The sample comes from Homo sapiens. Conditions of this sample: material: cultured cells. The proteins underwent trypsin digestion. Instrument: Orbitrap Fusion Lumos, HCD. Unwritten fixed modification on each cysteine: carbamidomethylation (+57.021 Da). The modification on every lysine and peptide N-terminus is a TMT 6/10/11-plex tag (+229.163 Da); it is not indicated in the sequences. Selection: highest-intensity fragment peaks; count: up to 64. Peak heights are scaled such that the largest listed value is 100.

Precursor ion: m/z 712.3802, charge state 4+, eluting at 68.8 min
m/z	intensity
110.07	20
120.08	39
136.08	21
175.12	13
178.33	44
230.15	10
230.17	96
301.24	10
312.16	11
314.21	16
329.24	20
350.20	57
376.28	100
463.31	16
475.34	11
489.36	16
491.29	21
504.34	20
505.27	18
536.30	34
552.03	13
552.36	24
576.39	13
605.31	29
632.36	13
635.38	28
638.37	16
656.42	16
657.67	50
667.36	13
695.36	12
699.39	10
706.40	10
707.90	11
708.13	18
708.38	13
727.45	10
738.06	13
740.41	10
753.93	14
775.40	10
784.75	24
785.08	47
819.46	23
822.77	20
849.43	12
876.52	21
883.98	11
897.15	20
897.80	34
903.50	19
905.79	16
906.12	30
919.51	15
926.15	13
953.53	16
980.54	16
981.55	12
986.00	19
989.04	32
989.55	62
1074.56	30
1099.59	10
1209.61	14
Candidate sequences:
  RPTDYFAEMAKSDLQMQK (99%)
Modifications: only the fixed ones | Formula: C117[13C]12H207N28[15N]3O36S2 | Explained intensity: 46% | Bond coverage: 10 of 17 | Taxon: Homo sapiens | Observed mass: 2845.492 Da
Peak identities: y1 = 376.28 | whole tag = 230.17 | b4^2 = 350.20 | b13^3 = 657.67 | immonium F = 120.08 | y14^2 = 1074.56 | b8^2 = 605.31 | y3 = 635.38 | y10^2 = 819.46 | immonium Y = 136.08 | y5 = 876.52 | y2 = 504.34 | b13^2 = 986.00 | precursor-NH3^4 = 708.13 | b6^2 = 505.27 | y12^2 = 919.51 | y9^2 = 753.93 | b8 = 1209.61 | precursor-NH3^4 iso1 = 708.38 | b15^3 = 738.06 | b14^3 = 695.36 | y11^2 = 883.98 | b4 = 699.39